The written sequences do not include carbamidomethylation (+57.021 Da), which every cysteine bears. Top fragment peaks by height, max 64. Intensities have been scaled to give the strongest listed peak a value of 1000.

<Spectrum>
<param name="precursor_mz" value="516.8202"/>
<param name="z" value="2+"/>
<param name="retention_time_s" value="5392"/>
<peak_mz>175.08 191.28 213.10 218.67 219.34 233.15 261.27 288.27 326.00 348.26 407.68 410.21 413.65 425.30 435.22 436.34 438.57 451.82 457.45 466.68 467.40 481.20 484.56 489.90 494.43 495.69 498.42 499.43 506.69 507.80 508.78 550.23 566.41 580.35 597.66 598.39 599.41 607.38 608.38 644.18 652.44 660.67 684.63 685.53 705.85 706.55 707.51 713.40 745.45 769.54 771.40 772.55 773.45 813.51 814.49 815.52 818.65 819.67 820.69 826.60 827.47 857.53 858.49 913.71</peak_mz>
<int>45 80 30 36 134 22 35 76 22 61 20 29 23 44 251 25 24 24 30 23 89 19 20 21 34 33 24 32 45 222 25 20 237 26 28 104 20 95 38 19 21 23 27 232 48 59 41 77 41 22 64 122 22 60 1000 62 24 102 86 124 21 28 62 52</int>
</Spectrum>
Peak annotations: y1 at 175.08; b2 at 213.10; y2 at 288.27; b4 at 425.30; y3 at 435.22; y3+i at 436.34; y5 at 607.38; y5+i at 608.38; y6 at 706.55; y7 at 819.67; b8 at 857.53
Assignment: VLLVGDFIR as its M+1 isotope
How sure: 90%
Next best: none found
PTMs: none; Formula: C49H82N12O12; Backbone bonds with an ion: 6 of 8; Residues whose order the peaks leave open: V1-L2, G5-D6

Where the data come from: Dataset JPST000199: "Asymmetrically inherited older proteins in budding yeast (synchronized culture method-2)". The biological material was derived from Saccharomyces cerevisiae. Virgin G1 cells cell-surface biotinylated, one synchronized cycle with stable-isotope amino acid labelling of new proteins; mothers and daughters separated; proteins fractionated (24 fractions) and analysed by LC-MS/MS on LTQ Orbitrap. Sample details: run type: fraction series; material: mother cells; time: one synchronized cell cycle from virgin G1 cells; fraction: 10. The proteins had been digested by trypsin. Analysis was carried out on LTQ Orbitrap. Expect fragment mass errors of up to 0.5 m/z.